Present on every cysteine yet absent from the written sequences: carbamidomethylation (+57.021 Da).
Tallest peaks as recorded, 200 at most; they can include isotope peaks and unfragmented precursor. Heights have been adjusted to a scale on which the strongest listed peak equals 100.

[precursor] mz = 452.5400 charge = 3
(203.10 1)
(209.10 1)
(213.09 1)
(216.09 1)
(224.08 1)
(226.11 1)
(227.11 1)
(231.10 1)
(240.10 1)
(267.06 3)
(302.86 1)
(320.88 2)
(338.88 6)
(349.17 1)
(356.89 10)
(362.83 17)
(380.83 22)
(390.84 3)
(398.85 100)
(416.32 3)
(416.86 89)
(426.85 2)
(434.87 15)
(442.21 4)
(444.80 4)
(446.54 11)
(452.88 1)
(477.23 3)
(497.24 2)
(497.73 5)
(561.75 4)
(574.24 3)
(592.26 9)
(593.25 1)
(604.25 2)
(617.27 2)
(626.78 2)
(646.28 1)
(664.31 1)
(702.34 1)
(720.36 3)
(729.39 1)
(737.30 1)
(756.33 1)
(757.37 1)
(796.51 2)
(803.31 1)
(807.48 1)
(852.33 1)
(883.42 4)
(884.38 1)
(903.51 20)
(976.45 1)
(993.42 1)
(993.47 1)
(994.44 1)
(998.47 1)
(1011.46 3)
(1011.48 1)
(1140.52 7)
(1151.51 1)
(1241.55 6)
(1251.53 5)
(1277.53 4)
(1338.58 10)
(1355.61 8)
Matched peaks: 349.17 (y3+ +SDK), 477.23 (y4+ +Q), 592.26 (y5+ +D), 720.36 (y6+ +K), 883.42 (y7+ +Y), 442.21 (y7++), 1011.46 (y8+ +Q), 1140.52 (y9+ +E), 1241.55 (y10+ +T), 574.24 (y5-H2O+), 702.34 (y6-H2O+), 993.47 (y8-H2O+), 994.44 (y8-NH3+), 497.24 (y8-H2O++), 497.73 (y8-NH3++), 561.75 (y9-H2O++), 446.54 (p-H2O+++), 1355.61 (p+)
Call: NTEQYKDQSDK [0.99]
Calculated monoisotopic mass: 1354.6001 Da; Precursor error: -1.4 ppm; Bonds covered: 8 of 10; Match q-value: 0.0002

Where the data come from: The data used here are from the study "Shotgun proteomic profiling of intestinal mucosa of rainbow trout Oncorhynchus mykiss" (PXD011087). The sample was sourced from Oncorhynchus mykiss. Recorded for this sample: material: posterior intestinal mucosa; treatment: mock exposure (sterile tryptic soya broth); time: 3 days post exposure; extract: FASP tryptic digest. The proteins underwent trypsin digestion. The peptides were measured on TripleTOF 5600.